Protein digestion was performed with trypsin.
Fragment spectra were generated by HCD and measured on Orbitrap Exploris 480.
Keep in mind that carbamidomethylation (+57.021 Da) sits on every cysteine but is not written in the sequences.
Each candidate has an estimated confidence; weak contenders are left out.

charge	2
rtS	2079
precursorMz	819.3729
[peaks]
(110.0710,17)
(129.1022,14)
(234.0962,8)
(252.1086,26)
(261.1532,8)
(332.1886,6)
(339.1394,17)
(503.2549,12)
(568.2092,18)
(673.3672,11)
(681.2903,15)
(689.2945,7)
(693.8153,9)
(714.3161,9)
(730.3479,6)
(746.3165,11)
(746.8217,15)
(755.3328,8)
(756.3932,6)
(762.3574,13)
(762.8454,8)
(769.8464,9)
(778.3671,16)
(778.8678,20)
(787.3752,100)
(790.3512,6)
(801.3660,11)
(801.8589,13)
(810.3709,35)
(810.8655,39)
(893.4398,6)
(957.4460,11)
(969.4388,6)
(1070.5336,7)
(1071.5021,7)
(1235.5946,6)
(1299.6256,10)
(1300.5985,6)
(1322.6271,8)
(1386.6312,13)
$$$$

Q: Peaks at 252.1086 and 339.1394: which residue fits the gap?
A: A difference of 87.0308 is observed; it matches serine (S), residue mass 87.0320.

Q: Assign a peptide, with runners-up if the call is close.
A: GGHSGGDIHM(+15.99)GLGNANK
Probability: 99%
Alternatives: nothing close

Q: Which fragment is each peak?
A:
imm H: 110.0710
y1-H2O: 129.1022
b3-H2O: 234.0962
b3: 252.1086
y2: 261.1532
y3: 332.1886
b4: 339.1394
y5: 503.2549
b7: 568.2092
y7: 673.3672
b8: 681.2903
b15++: 689.2945
y14++: 693.8153
y15-CH4SO++: 730.3479
b16++: 746.3165
b16++ isotope: 746.8217
y8-CH4SO: 756.3932
y15++: 762.3574
parent-CH4SO++: 787.3752
parent-H2O++: 810.3709
parent-NH3++: 810.8655
y9: 957.4460
y10: 1070.5336
y13: 1299.6256
y14-CH4SO: 1322.6271
y14: 1386.6312

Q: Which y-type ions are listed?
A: y2, y3, y5, y7, y9, y10, y13, y14 and y15.

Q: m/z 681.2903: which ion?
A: m/z 681.2903 corresponds to b8, i.e. the first 8 residues (GGHSGGDI), charge 1+.